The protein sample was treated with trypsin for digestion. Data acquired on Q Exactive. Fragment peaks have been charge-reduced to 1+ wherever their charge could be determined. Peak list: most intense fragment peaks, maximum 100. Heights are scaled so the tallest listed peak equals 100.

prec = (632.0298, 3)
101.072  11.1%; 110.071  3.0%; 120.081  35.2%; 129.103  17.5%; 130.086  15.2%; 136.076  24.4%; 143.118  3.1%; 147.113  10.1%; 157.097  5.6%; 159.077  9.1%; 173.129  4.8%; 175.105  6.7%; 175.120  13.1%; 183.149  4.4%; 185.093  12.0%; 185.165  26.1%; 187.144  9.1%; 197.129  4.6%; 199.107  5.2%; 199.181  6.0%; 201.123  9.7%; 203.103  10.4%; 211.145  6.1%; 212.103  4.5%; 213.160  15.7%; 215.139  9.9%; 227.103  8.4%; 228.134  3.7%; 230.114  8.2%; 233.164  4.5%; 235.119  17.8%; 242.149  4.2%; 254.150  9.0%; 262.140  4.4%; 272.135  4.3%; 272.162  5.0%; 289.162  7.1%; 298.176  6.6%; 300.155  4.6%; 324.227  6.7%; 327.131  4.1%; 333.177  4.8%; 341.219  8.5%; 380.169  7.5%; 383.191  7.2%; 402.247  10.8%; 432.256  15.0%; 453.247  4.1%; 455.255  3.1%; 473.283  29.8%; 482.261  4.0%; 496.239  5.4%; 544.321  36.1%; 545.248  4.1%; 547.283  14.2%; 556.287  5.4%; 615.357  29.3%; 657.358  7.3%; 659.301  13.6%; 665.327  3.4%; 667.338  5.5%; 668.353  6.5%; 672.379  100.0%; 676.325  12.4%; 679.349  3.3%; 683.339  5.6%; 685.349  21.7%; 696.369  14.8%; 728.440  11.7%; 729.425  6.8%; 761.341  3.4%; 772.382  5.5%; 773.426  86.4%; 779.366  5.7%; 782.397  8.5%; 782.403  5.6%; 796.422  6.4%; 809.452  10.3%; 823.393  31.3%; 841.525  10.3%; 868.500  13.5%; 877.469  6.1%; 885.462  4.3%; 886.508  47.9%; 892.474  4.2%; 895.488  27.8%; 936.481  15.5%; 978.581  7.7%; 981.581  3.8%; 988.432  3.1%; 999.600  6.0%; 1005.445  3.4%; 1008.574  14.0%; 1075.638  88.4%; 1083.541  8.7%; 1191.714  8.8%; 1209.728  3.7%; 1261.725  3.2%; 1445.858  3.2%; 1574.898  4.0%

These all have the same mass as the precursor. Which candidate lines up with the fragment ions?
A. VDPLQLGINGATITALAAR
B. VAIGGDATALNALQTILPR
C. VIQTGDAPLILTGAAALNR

C - VIQTGDAPLILTGAAALNR. Series b and y, matched ions: 1 for A, 4 for B and 17 for C.

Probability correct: 99%
Explained peaks:
175.120: y1
289.162: y2
402.247: y3
473.283: y4
544.321: y5
615.357: y6
672.379: y7
773.426: y8
886.508: y9
999.600: y10
1209.728: y12
213.160: b2
341.219: b3
685.349: b7
782.403: b8
895.488: b9
1008.574: b10
272.135: y2-NH3
868.500: y9-H2O
981.581: y10-H2O
1191.714: y12-H2O
482.261: b5-NH3
667.338: b7-H2O
877.469: b9-H2O
1261.725: b13-H2O
185.165: a2
657.358: a7
159.077: TG internal
183.149: PL-CO internal
187.144: LT-CO internal
197.129: LT-H2O internal
211.145: PL internal
212.103: QT-H2O internal
215.139: LT internal
228.134: LN internal
230.114: QT internal
242.149: IQ internal
254.150: LTG-H2O internal
272.162: LTG internal
324.227: PLI internal
101.072: immonium Q